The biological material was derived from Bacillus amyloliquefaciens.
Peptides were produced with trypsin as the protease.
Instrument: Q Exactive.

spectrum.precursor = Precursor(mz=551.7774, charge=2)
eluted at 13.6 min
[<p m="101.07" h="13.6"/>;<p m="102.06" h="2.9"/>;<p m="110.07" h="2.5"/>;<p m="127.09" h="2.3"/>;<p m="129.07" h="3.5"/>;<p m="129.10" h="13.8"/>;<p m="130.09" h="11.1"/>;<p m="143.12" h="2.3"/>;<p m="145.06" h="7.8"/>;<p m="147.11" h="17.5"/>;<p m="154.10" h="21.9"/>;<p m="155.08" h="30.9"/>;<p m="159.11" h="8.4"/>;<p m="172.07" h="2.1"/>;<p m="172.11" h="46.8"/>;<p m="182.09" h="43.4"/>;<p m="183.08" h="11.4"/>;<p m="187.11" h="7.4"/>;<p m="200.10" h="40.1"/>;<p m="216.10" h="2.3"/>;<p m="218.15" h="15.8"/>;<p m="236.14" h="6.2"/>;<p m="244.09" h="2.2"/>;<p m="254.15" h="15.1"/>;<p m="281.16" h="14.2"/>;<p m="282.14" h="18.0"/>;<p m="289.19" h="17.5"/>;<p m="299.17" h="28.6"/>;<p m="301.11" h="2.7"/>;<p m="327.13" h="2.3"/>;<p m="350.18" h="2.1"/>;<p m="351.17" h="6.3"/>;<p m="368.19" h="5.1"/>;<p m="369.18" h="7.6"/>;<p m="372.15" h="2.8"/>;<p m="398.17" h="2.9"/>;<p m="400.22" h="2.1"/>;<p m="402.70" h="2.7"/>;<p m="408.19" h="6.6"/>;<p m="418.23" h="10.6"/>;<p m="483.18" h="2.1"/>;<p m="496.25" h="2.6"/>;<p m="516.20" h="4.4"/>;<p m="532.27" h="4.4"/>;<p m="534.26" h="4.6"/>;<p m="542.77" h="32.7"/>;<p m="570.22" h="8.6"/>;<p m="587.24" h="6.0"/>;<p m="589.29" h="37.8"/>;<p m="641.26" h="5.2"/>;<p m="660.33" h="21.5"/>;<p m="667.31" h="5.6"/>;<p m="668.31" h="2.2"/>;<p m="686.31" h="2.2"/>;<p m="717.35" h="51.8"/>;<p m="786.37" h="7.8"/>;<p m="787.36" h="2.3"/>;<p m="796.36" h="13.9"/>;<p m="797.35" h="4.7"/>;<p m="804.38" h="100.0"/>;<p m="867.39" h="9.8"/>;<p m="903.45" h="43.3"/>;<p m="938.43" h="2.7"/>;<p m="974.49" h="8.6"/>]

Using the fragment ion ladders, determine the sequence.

The 2+ precursor ion, m/z 551.7774, has neutral mass 1101.540 Da.

Stepping through the y ions from the C-terminus, beginning from water plus a proton (19.018):
y1 147.11: +128.09 = K
y2 218.15: +71.04 = A
y3 289.19: +71.04 = A
y4 418.23: +129.04 = E
y5 532.27: +114.04 = N
y6 589.29: +57.02 = G
y7 660.33: +71.04 = A
y8 717.35: +57.02 = G
y9 804.38: +87.03 = S
y10 903.45: +99.07 = V
y11 974.49: +71.04 = A
Delta (MH+ - last y): 128.06 = Q

Reading the b ions from the N-terminus, with a proton (1.007) as the start:
b2 200.10: +199.09 = a gap, perhaps A + Q
b3 299.17: +99.07 = V

The peptide QAVSGAGNEAAK is the match, with a theoretical mass of 1101.541 Da.

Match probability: 99%
Fragment matches: 147.11 [y1]; 218.15 [y2]; 289.19 [y3]; 418.23 [y4]; 532.27 [y5]; 589.29 [y6]; 660.33 [y7]; 717.35 [y8]; 804.38 [y9]; 402.70 [y9++]; 903.45 [y10]; 974.49 [y11]; 200.10 [b2]; 299.17 [b3]; 129.10 [y1-H2O]; 130.09 [y1-NH3]; 400.22 [y4-H2O]; 786.37 [y9-H2O]; 787.36 [y9-NH3]; 182.09 [b2-H2O]; 183.08 [b2-NH3]; 281.16 [b3-H2O]; 282.14 [b3-NH3]; 368.19 [b4-H2O]; 369.18 [b4-NH3]; 496.25 [b6-H2O]; 667.31 [b8-H2O]; 668.31 [b8-NH3]; 796.36 [b9-H2O]; 867.39 [b10-H2O]; 938.43 [b11-H2O]; 101.07 [a1]; 172.11 [a2]; 542.77 [parent-H2O++]; 129.07 [int. GA]; 145.06 [int. SG]; 159.11 [int. VS-CO]; 172.07 [int. GN]; 187.11 [int. VS]; 216.10 [int. SGA]; 244.09 [int. NE]; 301.11 [int. GNE]; 372.15 [int. AGNE]; 102.06 [E immonium]